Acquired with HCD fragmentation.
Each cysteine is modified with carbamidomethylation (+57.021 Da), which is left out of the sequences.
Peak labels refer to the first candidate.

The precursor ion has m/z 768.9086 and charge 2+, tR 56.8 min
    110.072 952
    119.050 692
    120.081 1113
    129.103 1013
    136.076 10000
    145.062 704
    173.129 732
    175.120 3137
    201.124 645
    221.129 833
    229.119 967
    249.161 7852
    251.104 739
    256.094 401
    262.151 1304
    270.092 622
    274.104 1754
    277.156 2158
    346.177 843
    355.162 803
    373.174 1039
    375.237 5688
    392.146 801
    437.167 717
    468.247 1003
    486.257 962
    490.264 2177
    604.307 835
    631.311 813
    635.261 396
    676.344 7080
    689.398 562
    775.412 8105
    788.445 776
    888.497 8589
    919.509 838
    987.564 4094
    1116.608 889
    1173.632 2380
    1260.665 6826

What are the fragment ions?
y1+ 175.120, y2+ 262.151, y3+ 375.237, y4+ 490.264, y5+ 676.344, y6+ 775.412, y7+ 888.497, y8+ 987.564, y9+ 1116.608, y10+ 1173.632, y11+ 1260.665, b2+ 277.156, b3-H2O+ 346.177, b6-H2O+ 631.311, a2+ 249.161, internal-SG 145.062, internal-LS-CO 173.129, internal-LS 201.124, internal-EV 229.119, internal-YS 251.104, internal-SGE-H2O 256.094, internal-SGE 274.104, internal-SGEV 373.174, internal-YSGE 437.167, imm. Y 136.076

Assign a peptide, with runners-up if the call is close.
LYSGEVLVWDLSR - very high

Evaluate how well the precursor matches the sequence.
The calculated value is m/z 768.9065, and the resulting error is +2.8 ppm.

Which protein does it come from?
Cytoplasmic dynein 2 intermediate chain 2 (DYNC2I2, Q96EX3), residues 237 to 249.

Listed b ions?
b2.

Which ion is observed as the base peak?
m/z 136.076 = imm. Y; the immonium ion of tyrosine.